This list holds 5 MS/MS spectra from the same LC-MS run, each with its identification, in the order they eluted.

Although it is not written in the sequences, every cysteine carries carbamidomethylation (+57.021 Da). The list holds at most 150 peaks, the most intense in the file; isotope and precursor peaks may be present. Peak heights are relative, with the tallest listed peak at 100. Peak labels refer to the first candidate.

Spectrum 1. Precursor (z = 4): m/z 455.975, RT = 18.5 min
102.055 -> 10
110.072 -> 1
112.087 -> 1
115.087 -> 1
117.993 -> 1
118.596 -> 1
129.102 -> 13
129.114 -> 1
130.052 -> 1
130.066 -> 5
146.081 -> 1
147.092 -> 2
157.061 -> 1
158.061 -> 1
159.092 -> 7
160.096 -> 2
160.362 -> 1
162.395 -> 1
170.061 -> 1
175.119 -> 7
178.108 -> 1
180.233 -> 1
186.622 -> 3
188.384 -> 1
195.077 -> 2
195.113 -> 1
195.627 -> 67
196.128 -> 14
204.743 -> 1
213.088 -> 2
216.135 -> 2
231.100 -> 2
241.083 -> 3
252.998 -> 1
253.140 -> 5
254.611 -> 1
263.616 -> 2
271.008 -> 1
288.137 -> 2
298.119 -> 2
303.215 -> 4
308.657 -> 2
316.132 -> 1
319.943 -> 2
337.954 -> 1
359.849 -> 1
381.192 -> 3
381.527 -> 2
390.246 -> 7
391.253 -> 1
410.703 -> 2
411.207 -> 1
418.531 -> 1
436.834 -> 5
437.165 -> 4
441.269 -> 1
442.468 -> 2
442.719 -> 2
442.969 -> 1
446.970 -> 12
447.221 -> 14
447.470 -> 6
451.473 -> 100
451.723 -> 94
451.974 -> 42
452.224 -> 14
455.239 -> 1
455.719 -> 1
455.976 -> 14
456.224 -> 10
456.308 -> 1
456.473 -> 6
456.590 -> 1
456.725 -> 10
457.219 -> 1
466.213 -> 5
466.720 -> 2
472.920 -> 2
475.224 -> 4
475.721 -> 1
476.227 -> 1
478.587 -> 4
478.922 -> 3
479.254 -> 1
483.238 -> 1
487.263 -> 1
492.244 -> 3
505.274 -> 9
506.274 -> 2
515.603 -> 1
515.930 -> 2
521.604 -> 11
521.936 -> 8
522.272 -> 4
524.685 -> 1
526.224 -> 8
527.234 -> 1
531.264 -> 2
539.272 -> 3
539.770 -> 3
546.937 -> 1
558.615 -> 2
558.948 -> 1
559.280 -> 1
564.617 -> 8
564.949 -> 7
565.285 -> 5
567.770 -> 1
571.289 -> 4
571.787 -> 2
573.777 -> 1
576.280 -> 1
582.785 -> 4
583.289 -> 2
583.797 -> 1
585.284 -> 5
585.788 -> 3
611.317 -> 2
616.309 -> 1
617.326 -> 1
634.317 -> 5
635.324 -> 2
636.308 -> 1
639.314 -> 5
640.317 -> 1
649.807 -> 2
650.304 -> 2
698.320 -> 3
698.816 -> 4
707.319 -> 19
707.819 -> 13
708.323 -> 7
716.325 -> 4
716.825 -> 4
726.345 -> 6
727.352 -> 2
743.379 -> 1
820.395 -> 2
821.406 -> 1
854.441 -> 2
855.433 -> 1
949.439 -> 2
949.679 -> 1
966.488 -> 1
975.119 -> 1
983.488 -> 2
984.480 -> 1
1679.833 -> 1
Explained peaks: 175.12 = y1; 303.22 = y2; 390.25 = y3; 195.63 = y3++; 505.27 = y4; 253.14 = y4++; 634.32 = y5; 820.40 = y6; 410.70 = y6++; 949.44 = y7; 475.22 = y7++; 539.27 = y8++; 359.85 = y8+++; 582.79 = y9++; 478.59 = y11+++; 521.60 = y12+++; 564.62 = y13+++; 716.33 = b11++; 186.62 = y3-H2O++; 487.26 = y4-H2O; 616.31 = y5-H2O; 308.66 = y5-H2O++; 466.21 = y7-H2O++; 573.78 = y9-H2O++; 241.08 = b2-H2O; 526.22 = b4-H2O; 263.62 = b4-H2O++; 639.31 = b5-H2O; 726.35 = b6-H2O; 854.44 = b7-H2O; 983.49 = b8-H2O; 492.24 = b8-H2O++; 585.28 = b9-H2O++; 649.81 = b10-H2O++; 650.30 = b10-NH3++; 707.32 = b11-H2O++; 102.06 = a1; 231.10 = a2; 451.47 = precursor-H2O++++; 451.72 = precursor-NH3++++; 455.98 = precursor++++; 216.14 = internal SK; 288.14 = internal EW-CO; 298.12 = internal EW-H2O; 316.13 = internal EW; 112.09 = immonium R-NH3; 129.11 = immonium R; 159.09 = immonium W; 160.10 = immonium W M+1; 196.13 = y3++ M+1; 391.25 = y3 M+1; 411.21 = y6++ M+1; 451.97 = precursor-NH3++++ M+1; 452.22 = precursor-NH3++++ M+2; 456.22 = precursor++++ M+1; 456.47 = precursor++++ M+2; 456.73 = precursor++++ M+3; 475.72 = y7++ M+1; 476.23 = y7++ M+2; 478.92 = y11+++ M+1; 479.25 = y11+++ M+2; 506.27 = y4 M+1; 521.94 = y12+++ M+1; 522.27 = y12+++ M+2; 539.77 = y8++ M+1; 564.95 = y13+++ M+1; 565.29 = y13+++ M+2; 583.29 = y9++ M+1; 585.79 = b9-H2O++ M+1; 635.32 = y5 M+1; 640.32 = b5-H2O M+1; 707.82 = b11-H2O++ M+1; 708.32 = b11-H2O++ M+2; 716.83 = b11++ M+1; 727.35 = b6-H2O M+1
Interpretation: EEERLSKEWEDSKR - 99%

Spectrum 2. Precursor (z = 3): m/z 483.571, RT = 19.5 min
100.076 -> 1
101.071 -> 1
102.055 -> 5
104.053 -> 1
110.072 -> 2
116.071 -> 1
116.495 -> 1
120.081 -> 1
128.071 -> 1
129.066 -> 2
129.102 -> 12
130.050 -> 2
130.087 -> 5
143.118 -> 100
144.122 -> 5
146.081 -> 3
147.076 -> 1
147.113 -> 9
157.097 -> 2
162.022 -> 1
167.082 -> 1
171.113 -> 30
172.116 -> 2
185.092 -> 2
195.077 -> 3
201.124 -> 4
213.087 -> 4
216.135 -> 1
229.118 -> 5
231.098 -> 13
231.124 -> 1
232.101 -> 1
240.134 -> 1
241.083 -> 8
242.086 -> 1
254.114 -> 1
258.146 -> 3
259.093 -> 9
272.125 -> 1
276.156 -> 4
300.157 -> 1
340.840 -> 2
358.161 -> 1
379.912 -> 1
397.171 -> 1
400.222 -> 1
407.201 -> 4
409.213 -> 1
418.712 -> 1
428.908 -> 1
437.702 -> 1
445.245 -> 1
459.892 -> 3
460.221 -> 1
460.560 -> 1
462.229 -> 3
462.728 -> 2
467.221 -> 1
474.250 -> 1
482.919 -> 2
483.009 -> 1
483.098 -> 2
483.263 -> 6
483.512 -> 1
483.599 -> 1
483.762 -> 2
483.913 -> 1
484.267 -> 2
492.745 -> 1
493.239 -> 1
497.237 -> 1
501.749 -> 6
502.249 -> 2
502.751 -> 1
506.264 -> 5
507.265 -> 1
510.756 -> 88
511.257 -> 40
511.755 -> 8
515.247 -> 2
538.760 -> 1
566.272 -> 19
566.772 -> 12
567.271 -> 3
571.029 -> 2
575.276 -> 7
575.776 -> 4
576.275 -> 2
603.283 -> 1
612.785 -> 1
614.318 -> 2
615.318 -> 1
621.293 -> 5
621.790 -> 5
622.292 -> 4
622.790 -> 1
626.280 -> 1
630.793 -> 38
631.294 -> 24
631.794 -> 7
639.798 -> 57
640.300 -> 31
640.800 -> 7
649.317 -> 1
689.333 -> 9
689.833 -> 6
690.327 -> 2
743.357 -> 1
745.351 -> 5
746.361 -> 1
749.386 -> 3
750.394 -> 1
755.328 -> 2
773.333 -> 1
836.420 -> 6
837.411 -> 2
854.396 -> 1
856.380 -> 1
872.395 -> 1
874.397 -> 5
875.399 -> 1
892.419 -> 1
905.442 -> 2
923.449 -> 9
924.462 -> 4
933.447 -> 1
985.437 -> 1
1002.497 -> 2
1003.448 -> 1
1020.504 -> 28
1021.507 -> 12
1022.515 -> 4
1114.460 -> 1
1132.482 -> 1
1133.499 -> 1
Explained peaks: 147.11 = y1; 276.16 = y2; 407.20 = y3; 506.26 = y4; 621.29 = y5; 749.39 = y6; 836.42 = y7; 418.71 = y7++; 923.45 = y8; 462.23 = y8++; 1020.50 = y9; 510.76 = y9++; 575.28 = y10++; 639.80 = y11++; 689.33 = y12++; 459.89 = y12+++; 171.11 = b2; 300.16 = b3; 129.10 = y1-H2O; 130.09 = y1-NH3; 258.15 = y2-H2O; 603.28 = y5-H2O; 905.44 = y8-H2O; 1002.50 = y9-H2O; 501.75 = y9-H2O++; 566.27 = y10-H2O++; 630.79 = y11-H2O++; 143.12 = a2; 157.10 = internal PS-CO; 167.08 = internal PS-H2O; 185.09 = internal PS; 201.12 = internal VE-CO; 216.14 = internal SK; 229.12 = internal VE; 231.10 = internal EE-CO; 241.08 = internal EE-H2O; 254.11 = internal PSS-H2O; 259.09 = internal EE; 272.13 = internal PSS; 358.16 = internal VEE; 400.22 = internal PSSK; 515.25 = internal PSSKD; 614.32 = internal PSSKDV; 102.06 = immonium E; 104.05 = immonium M; 144.12 = a2 M+1; 172.12 = b2 M+1; 232.10 = internal EE-CO M+1; 242.09 = internal EE-H2O M+1; 462.73 = y8++ M+1; 502.25 = y9-H2O++ M+1; 502.75 = y9-H2O++ M+2; 507.27 = y4 M+1; 511.26 = y9++ M+1; 511.76 = y9++ M+2; 566.77 = y10-H2O++ M+1; 567.27 = y10-H2O++ M+2; 575.78 = y10++ M+1; 576.28 = y10++ M+2; 615.32 = internal PSSKDV M+1; 622.29 = y5 M+1; 631.29 = y11-H2O++ M+1; 631.79 = y11-H2O++ M+2; 640.30 = y11++ M+1; 640.80 = y11++ M+2; 689.83 = y12++ M+1; 750.39 = y6 M+1; 1021.51 = y9 M+1; 1022.52 = y9 M+2
Interpretation: AVEEPSSKDVMEK - 99%

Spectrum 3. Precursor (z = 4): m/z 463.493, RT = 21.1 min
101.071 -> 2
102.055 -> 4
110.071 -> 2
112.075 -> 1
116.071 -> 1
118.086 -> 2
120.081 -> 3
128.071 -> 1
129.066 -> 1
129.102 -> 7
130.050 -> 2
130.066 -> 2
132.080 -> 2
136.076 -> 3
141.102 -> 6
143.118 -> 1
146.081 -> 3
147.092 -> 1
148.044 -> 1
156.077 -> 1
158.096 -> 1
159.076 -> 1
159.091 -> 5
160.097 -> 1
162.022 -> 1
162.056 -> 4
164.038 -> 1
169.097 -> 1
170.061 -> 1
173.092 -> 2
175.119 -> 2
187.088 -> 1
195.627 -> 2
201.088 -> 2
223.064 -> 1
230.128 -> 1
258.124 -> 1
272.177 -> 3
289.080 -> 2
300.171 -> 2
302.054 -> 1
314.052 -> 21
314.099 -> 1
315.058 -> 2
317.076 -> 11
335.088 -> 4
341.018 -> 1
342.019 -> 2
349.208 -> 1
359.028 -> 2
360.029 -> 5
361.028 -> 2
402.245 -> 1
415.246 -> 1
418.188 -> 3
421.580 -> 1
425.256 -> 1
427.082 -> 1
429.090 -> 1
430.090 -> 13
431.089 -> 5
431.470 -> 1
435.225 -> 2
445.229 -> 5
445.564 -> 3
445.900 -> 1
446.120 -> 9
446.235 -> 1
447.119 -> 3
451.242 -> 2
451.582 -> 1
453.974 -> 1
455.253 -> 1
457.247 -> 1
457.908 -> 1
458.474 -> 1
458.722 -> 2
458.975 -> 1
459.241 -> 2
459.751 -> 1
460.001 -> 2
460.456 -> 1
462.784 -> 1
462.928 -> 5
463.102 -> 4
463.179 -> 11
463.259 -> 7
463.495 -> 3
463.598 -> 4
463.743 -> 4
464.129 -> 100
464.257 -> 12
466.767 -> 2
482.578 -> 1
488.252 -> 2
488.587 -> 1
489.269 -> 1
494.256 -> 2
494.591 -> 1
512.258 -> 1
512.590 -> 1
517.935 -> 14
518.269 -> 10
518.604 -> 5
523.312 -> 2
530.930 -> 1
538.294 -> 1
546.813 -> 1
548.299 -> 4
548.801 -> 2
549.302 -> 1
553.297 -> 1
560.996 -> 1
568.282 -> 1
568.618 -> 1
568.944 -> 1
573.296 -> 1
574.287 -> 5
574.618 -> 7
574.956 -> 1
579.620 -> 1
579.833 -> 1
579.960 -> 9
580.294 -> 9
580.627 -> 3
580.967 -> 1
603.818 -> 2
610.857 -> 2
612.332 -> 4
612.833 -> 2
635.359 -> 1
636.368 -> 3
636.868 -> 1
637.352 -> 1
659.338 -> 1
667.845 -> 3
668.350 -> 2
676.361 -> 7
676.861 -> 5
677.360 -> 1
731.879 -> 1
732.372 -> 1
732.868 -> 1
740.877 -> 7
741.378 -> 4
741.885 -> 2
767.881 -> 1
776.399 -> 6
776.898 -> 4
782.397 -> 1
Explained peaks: 175.12 = y1; 195.63 = y3++; 402.25 = y6++; 466.77 = y7++; 548.30 = y8++; 612.33 = y9++; 676.36 = y10++; 451.24 = y10+++; 740.88 = y11++; 494.26 = y11+++; 776.40 = y12++; 517.94 = y12+++; 579.96 = y13+++; 435.23 = y13++++; 300.17 = b2; 603.82 = y9-NH3++; 667.85 = y10-NH3++; 731.88 = y11-H2O++; 732.37 = y11-NH3++; 767.88 = y12-NH3++; 272.18 = a2; 459.24 = precursor-NH3++++; 463.50 = precursor++++; 101.07 = immonium Q; 102.06 = immonium E; 136.08 = immonium Y; 159.09 = immonium W; 160.10 = immonium W M+1; 463.74 = precursor++++ M+1; 494.59 = y11+++ M+1; 518.27 = y12+++ M+1; 518.60 = y12+++ M+2; 548.80 = y8++ M+1; 549.30 = y8++ M+2; 580.29 = y13+++ M+1; 580.63 = y13+++ M+2; 580.97 = y13+++ M+3; 612.83 = y9++ M+1; 668.35 = y10-NH3++ M+1; 676.86 = y10++ M+1; 677.36 = y10++ M+2; 732.87 = y11-NH3++ M+1; 741.38 = y11++ M+1; 741.89 = y11++ M+2; 776.90 = y12++ M+1
Interpretation: IWAEQQYEKERSKR - 99%

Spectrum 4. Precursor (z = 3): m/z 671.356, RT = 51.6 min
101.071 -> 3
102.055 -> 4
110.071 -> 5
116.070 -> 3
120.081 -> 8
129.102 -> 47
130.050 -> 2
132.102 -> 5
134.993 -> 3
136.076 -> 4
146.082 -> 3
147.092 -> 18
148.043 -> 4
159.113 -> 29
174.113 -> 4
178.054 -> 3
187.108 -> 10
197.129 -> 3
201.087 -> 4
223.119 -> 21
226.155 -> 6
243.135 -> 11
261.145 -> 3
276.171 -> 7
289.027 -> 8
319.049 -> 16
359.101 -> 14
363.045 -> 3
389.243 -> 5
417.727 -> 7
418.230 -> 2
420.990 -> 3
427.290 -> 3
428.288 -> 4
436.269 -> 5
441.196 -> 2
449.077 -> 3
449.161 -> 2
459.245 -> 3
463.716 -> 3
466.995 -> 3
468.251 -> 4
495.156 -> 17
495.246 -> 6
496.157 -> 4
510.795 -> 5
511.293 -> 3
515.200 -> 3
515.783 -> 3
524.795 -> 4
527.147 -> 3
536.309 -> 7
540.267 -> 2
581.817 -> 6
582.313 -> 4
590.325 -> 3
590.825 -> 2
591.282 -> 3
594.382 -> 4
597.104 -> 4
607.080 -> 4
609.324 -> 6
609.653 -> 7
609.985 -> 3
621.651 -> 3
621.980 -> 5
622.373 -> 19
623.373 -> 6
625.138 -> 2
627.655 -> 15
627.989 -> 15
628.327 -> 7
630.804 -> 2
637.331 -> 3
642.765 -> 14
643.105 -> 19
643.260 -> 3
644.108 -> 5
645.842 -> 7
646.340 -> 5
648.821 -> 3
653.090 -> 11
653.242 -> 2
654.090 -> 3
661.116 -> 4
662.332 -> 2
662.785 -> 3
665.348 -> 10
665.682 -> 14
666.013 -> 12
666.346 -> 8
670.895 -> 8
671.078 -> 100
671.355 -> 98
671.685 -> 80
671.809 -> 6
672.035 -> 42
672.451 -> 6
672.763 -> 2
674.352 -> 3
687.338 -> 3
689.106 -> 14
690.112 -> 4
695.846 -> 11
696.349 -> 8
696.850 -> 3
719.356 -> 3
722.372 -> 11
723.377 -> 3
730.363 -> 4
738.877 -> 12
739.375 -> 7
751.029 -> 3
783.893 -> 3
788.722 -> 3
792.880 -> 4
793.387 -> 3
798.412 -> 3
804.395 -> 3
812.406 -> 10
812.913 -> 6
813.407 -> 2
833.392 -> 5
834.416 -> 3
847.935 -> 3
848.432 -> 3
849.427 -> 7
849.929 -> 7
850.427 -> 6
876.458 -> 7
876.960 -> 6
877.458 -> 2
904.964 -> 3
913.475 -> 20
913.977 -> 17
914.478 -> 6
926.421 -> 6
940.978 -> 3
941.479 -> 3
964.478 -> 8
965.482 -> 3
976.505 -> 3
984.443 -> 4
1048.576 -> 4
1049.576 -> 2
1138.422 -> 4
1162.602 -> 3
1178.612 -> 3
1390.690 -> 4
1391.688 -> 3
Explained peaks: 132.10 = y1; 261.15 = y2; 389.24 = y3; 536.31 = y4; 665.35 = y5; 722.37 = y6; 964.48 = y8; 1178.61 = y10; 1390.69 = y12; 695.85 = y12++; 792.88 = y14++; 849.43 = y15++; 913.48 = y16++; 609.32 = y16+++; 187.11 = b2; 428.29 = b4; 622.37 = b6; 417.73 = b8++; 468.25 = b9++; 1048.58 = b10; 524.80 = b10++; 1162.60 = b11; 581.82 = b11++; 645.84 = b12++; 674.35 = b13++; 738.88 = b14++; 812.41 = b15++; 876.46 = b16++; 940.98 = b17++; 243.14 = y2-H2O; 833.39 = y7-NH3; 687.34 = y12-NH3++; 783.89 = y14-H2O++; 904.96 = y16-NH3++; 459.25 = b9-H2O++; 515.78 = b10-H2O++; 637.33 = b12-NH3++; 730.36 = b14-NH3++; 159.11 = a2; 665.68 = precursor-NH3+++; 671.36 = precursor+++; 276.17 = internal FK; 436.27 = internal KLGH; 101.07 = immonium Q; 102.06 = immonium E; 110.07 = immonium H; 120.08 = immonium F; 418.23 = b8++ M+1; 609.65 = y16+++ M+1; 609.99 = y16+++ M+2; 623.37 = b6 M+1; 646.34 = b12++ M+1; 666.01 = precursor-NH3+++ M+1; 666.35 = precursor-NH3+++ M+2; 671.69 = precursor+++ M+1; 696.35 = y12++ M+1; 696.85 = y12++ M+2; 723.38 = y6 M+1; 739.38 = b14++ M+1; 793.39 = y14++ M+1; 812.91 = b15++ M+1; 813.41 = b15++ M+2; 849.93 = y15++ M+1; 850.43 = y15++ M+2; 876.96 = b16++ M+1; 877.46 = b16++ M+2; 913.98 = y16++ M+1; 914.48 = y16++ M+2; 941.48 = b17++ M+1; 965.48 = y8 M+1; 1049.58 = b10 M+1; 1391.69 = y12 M+1
Interpretation: SVKLGHPDTLNQGEFKEL - 99%

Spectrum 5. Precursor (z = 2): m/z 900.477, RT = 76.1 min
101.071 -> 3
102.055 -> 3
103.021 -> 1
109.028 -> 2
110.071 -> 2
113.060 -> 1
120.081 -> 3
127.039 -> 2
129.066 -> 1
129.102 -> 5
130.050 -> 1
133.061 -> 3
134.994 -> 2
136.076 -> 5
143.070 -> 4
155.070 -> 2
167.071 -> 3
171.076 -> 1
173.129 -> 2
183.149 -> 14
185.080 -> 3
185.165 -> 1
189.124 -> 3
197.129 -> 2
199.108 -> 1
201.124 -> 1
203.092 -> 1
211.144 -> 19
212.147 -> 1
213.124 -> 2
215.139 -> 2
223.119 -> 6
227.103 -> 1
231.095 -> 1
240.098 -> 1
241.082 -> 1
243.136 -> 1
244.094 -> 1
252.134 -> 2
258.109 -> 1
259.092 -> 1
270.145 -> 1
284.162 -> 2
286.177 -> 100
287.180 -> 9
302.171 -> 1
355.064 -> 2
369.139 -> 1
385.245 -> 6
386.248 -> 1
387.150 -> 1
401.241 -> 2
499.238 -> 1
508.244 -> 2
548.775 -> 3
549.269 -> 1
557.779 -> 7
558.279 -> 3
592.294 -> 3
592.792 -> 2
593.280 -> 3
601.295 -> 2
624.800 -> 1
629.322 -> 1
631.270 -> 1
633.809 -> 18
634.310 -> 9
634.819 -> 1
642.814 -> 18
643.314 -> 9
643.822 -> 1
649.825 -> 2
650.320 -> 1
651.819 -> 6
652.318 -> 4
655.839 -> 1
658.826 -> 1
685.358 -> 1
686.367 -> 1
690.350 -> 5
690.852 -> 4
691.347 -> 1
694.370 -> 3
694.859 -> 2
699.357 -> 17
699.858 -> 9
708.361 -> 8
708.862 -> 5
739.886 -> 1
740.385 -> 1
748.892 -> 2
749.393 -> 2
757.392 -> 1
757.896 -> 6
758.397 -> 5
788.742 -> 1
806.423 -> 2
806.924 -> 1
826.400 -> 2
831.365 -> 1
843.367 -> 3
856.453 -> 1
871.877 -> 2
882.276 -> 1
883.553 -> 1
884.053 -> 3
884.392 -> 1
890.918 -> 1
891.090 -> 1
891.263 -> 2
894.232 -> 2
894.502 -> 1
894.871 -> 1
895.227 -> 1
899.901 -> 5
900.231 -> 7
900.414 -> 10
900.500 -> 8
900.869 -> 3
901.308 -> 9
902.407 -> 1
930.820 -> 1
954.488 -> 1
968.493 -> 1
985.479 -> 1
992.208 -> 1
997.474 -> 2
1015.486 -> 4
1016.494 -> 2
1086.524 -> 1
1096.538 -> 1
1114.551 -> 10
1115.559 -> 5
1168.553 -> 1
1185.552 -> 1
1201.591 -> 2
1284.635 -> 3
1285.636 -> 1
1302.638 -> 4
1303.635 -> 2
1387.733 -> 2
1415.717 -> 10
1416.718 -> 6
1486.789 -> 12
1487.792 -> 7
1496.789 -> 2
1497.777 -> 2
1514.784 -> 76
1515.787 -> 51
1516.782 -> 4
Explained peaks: 189.12 = y2; 286.18 = y3; 385.25 = y4; 259.09 = b2; 387.15 = b3; 831.37 = b8; 902.41 = b9; 1015.49 = b10; 508.24 = b10++; 1114.55 = b11; 557.78 = b11++; 1201.59 = b12; 601.30 = b12++; 1302.64 = b13; 651.82 = b13++; 1415.72 = b14; 708.36 = b14++; 1514.78 = b15; 757.90 = b15++; 806.42 = b16++; 241.08 = b2-H2O; 369.14 = b3-H2O; 884.39 = b9-H2O; 997.47 = b10-H2O; 499.24 = b10-H2O++; 1096.54 = b11-H2O; 548.78 = b11-H2O++; 549.27 = b11-NH3++; 592.29 = b12-H2O++; 642.81 = b13-H2O++; 699.36 = b14-H2O++; 748.89 = b15-H2O++; 102.06 = a1; 231.10 = a2; 1486.79 = a15; 183.15 = internal PL-CO; 197.13 = internal VP; 211.14 = internal PL; 215.14 = internal TL; 240.10 = internal EQ-H2O; 258.11 = internal EQ; 284.16 = internal STL-H2O; 302.17 = internal STL; 401.24 = internal LVST; 101.07 = immonium Q; 212.15 = internal PL M+1; 287.18 = y3 M+1; 386.25 = y4 M+1; 558.28 = b11++ M+1; 592.79 = b12-H2O++ M+1; 643.31 = b13-H2O++ M+1; 652.32 = b13++ M+1; 699.86 = b14-H2O++ M+1; 708.86 = b14++ M+1; 749.39 = b15-H2O++ M+1; 758.40 = b15++ M+1; 806.92 = b16++ M+1; 1016.49 = b10 M+1; 1115.56 = b11 M+1; 1303.64 = b13 M+1; 1416.72 = b14 M+1; 1487.79 = a15 M+1; 1515.79 = b15 M+1; 1516.78 = b15 M+2
Interpretation: EEQGGSSRALVSTLVPLG - 99%

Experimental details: Sample source (organism): Homo sapiens. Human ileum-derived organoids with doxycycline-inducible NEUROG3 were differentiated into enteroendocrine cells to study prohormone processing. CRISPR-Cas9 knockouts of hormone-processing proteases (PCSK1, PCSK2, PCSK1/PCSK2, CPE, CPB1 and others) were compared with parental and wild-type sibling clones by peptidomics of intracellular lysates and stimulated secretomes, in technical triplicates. Experimental condition: genotype: CPE knockout. Keep in mind that nobody digested this sample with a protease before measuring it. Measurements were performed with Orbitrap Exploris 480 as the instrument.